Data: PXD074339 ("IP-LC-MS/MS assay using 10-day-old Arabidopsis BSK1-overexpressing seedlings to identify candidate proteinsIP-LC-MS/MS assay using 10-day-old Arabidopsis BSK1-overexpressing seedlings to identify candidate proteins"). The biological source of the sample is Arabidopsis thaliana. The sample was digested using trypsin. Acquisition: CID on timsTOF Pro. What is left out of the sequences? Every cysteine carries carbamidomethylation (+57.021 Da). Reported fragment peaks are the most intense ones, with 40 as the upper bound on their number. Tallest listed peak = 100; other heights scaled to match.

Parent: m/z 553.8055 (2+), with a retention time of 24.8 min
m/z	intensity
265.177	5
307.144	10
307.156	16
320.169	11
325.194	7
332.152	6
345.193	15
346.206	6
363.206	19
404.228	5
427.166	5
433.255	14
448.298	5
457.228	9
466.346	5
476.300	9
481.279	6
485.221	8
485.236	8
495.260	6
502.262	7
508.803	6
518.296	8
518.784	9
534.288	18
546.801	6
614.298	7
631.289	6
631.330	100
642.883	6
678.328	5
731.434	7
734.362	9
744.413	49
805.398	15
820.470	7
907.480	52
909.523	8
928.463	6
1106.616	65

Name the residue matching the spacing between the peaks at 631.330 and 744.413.
A difference of 113.083 is observed; it matches leucine or isoleucine (L/I), residue mass 113.084.

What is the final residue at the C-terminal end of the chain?
Lysine, written K.

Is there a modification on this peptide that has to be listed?
No modification to report.

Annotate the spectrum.
307.144 y2 +CK, 631.330 y5 +PNI, 744.413 y6 +L, 907.480 y7 +Y, 518.296 y8^2+ +K, 363.206 b3 +AKY, 614.298 y5-17, 345.193 b3-18, 1106.616 prec, 485.221 int PNIC

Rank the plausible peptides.
AKYLPNICK
Chance of being right: 0.99

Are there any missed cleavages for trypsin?
The sequence shows 1: after K2.

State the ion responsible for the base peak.
Ion: y5. m/z: 631.330. Corresponds to the last 5 residues (PNICK), charge 1+.